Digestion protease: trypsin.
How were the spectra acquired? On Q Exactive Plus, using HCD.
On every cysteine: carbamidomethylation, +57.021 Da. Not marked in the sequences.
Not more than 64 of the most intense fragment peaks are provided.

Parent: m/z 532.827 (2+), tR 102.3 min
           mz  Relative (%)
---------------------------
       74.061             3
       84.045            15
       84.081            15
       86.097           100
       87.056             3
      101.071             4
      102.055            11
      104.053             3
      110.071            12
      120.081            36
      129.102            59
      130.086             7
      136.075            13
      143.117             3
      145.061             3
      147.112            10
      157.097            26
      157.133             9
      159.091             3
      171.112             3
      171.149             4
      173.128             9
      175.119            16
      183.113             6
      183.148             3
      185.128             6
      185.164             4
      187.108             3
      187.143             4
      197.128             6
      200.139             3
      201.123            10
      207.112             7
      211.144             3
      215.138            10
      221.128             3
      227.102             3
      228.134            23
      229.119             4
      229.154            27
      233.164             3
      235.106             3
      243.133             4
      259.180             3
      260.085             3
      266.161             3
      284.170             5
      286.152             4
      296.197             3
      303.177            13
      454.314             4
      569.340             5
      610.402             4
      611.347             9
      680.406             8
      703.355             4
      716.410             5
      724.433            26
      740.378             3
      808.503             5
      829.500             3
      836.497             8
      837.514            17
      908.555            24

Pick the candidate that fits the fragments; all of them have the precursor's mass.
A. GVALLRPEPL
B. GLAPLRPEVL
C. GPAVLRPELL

GVALLRPEPL, labeled A. Counting the matched b and y ions gives 9 for A, 1 for B and 0 for C.

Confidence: high, 99%
Ions assigned: 229.154 (y2), 611.347 (y5), 724.433 (y6), 837.514 (y7), 908.555 (y8), 157.097 (b2), 228.134 (b3), 610.402 (b6), 836.497 (b8), 211.144 (y2-H2O), 129.102 (a2), 200.139 (a3), 808.503 (a8), 143.117 (internal VA-CO), 157.133 (internal AL-CO), 171.112 (internal VA), 185.128 (internal AL), 227.102 (internal PE), 454.314 (internal ALLR), 84.045 (imm(E-H2O)), 86.097 (imm(L/I)), 102.055 (imm(E))